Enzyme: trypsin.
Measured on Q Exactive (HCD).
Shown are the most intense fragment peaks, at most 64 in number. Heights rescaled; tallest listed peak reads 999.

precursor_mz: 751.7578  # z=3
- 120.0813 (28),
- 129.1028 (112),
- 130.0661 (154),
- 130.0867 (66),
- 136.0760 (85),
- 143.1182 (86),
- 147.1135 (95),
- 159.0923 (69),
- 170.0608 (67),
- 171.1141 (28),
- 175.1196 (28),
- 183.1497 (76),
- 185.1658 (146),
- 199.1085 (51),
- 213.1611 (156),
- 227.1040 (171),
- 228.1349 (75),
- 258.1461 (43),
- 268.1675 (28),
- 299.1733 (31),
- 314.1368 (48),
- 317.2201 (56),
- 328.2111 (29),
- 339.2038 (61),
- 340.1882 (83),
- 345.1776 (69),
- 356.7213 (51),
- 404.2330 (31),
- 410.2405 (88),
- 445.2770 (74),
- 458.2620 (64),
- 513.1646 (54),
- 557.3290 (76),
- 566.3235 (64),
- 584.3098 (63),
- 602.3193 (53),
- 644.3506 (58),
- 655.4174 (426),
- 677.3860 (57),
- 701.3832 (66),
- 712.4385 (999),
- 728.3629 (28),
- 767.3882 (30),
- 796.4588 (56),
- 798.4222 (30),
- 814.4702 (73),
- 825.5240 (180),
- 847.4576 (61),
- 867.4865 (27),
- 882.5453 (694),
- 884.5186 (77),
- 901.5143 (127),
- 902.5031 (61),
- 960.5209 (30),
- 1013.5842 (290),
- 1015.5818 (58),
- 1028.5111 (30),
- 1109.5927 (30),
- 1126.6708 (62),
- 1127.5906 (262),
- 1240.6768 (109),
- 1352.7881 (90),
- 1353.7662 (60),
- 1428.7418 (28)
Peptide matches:
1. IVSTGVSGLSPEIMGLGPIQAVK (0.99)
Modified residues: none
Share of listed intensity explained: 78%
Peak annotations:
129.10: y1-18
130.09: y1-17
143.12: int(GL-28)
147.11: y1
171.11: int(GL)
185.17: a2
199.11: int(PE-28)
213.16: b2
227.10: int(PE)
228.13: int(GLG)
258.15: int(TGV)
268.17: int(LGP)
299.17: int(QAV)
314.14: int(SPE)
317.22: y3
328.21: y6^2
339.20: int(PIQ)
340.19: int(PEI)
345.18: int(VSTG)
356.72: y7^2
410.24: int(PIQA)
445.28: y4
458.26: b5
557.33: b6
655.42: y6
701.38: b8
712.44: y7
796.46: b9-18
814.47: b9
825.52: y8
882.55: y9
901.51: b10
1013.58: y10
1109.59: b12-18
1126.67: y11
1127.59: b12
1240.68: b13
1428.74: b15